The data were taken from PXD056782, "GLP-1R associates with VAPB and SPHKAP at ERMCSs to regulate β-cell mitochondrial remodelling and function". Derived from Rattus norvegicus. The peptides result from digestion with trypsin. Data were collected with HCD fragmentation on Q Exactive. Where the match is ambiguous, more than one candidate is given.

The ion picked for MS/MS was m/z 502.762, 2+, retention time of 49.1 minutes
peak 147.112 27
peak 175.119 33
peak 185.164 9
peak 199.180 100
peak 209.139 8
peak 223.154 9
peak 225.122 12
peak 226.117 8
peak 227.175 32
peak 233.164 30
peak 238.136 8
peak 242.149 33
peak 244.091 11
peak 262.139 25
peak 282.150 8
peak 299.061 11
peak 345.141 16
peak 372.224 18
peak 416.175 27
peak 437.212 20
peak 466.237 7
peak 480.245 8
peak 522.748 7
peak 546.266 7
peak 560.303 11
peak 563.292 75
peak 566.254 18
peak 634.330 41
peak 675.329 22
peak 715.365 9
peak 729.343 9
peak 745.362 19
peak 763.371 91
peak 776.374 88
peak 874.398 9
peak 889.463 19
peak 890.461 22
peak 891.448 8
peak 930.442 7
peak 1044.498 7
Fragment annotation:
ion	m/z
y1+	175.12
y4+	466.24
y5+	563.29
y5++	282.15
y6+	634.33
y7+	763.37
b2+	242.15
y5-NH3+	546.27
y7-H2O+	745.36
y8-NH3+	874.40
y8-H2O++	437.21
b2-NH3+	225.12
APG internal	226.12
Sequence: LQEAPGSFR (99%)
Mods: none; Molecular formula: C44H69N13O14; Monoisotopic mass: 1003.5087 Da; From protein: von Willebrand factor A domain containing 5B2 (Vwa5b2, D4A7U5); Neutral mass: 1003.509 Da